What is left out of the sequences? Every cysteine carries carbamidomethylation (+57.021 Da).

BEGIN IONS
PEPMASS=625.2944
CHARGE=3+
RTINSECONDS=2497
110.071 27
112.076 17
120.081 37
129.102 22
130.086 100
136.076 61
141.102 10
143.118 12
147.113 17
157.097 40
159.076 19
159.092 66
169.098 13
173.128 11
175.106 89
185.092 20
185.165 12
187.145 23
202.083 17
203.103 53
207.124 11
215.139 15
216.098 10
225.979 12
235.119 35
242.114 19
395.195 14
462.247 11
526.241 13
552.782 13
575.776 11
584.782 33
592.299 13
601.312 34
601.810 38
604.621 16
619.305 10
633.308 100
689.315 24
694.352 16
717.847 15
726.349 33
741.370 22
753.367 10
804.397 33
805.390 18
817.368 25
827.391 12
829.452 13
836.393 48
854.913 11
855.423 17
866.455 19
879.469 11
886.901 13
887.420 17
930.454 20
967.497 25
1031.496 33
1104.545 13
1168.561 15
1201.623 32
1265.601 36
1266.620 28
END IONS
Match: TTGYWPHTLQYGFM(ox)R (99%)
Mods: oxidation on M14; Molecular formula: C87H120N22O23S; Matched intensity: 66%; Bond coverage: 10 of 14; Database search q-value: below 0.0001
Identified fragments: y3^2+ = 235.119 | y4 = 526.241 | y5 = 689.315 | y6 = 817.368 | y7 = 930.454 | y8 = 1031.496 | y9 = 1168.561 | y9^2+ = 584.782 | y10 = 1265.601 | y10^2+ = 633.308 | y11^2+ = 726.349 | y13^2+ = 836.393 | b2 = 203.103 | y4-64 = 462.247 | y6-64 = 753.367 | y7-64 = 866.455 | y8-64 = 967.497 | y9-64^2+ = 552.782 | y9-18^2+ = 575.776 | y10-64^2+ = 601.312 | y11-64^2+ = 694.352 | y11-17^2+ = 717.847 | y13-64^2+ = 804.397 | y13-18^2+ = 827.391 | b2-18 = 185.092 | b3-18 = 242.114 | a2 = 175.106 | int(TG) = 159.076 | int(TL-28) = 187.145 | int(TL) = 215.139 | H immonium = 110.071 | F immonium = 120.081 | Y immonium = 136.076 | W immonium = 159.092 | y10-64^2+ isotope = 601.810

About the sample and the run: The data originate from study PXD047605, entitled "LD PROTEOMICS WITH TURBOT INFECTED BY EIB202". Source species: Scophthalmus maximus. Recorded for this sample: material: liver lipid droplets; time: 48 hours post-injection; treatment: PBS injection (control). For digestion, trypsin was used. Run on Q Exactive HF, fragmented with HCD.